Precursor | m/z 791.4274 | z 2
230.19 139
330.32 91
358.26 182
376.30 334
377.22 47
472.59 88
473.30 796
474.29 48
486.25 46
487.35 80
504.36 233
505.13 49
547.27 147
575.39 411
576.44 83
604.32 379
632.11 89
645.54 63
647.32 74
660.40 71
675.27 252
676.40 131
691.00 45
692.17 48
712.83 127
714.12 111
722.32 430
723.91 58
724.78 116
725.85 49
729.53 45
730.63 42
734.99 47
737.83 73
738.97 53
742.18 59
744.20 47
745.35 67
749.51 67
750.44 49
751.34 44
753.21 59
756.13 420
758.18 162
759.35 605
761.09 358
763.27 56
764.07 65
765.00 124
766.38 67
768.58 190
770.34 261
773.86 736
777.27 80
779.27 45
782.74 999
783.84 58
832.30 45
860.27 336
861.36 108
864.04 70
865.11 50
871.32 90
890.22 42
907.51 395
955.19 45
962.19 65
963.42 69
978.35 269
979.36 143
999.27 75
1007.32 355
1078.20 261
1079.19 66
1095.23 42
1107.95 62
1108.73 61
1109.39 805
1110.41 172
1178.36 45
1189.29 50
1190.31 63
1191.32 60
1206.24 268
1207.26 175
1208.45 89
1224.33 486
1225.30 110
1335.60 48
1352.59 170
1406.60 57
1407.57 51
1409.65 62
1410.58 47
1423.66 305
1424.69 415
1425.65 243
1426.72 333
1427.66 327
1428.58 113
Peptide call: (tmt)-QDMANAFAQK(tmt) (very strong, 99%)
Mods: a TMT 6/10/11-plex tag on the N-terminus and a TMT 6/10/11-plex tag on K10
Elemental formula: C63[13C]8H114N16[15N]2O20S
Error: +1.0 ppm
Bonds covered: 8 of 9
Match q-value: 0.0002
Source protein: Engulfment and cell motility protein 2 (ELMO2, Q96JJ3)
Protein's organism: Homo sapiens
Order taken from the database: N5-A6
Interpreted peaks: y_1 376.30, y_2 504.36, y_3 575.39, y_4 722.32, y_6 907.51, y_7 978.35, y_8 1109.39, y_9 1224.33, b_2 473.30, b_3 604.32, b_4 675.27, b_6 860.27, b_7 1007.32, b_8 1078.20, y_2-H2O 486.25, b_9-NH3 1189.29, a_4 647.32, a_6 832.30, b_1 or y_1-H2O 358.26, parent-H2O²⁺ 782.74, y_1+i 377.22, b_2+i 474.29, y_3+i 576.44, b_4+i 676.40, b_6+i 861.36, y_7+i 979.36, b_8+i 1079.19, y_8+i 1110.41, y_9+i 1225.30

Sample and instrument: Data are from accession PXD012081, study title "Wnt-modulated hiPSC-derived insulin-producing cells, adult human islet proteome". Organism of origin: Homo sapiens. Sample details: run type: fraction series; material: hiPSC-derived pancreatic endocrine cells and adult pancreatic islets (mixed in TMT pool); extract: basic pH reversed-phase peptide fraction. Protease for the digest: trypsin. Spectra were recorded on Orbitrap Fusion using CID fragmentation. Expect fragment mass errors of up to 0.5 m/z.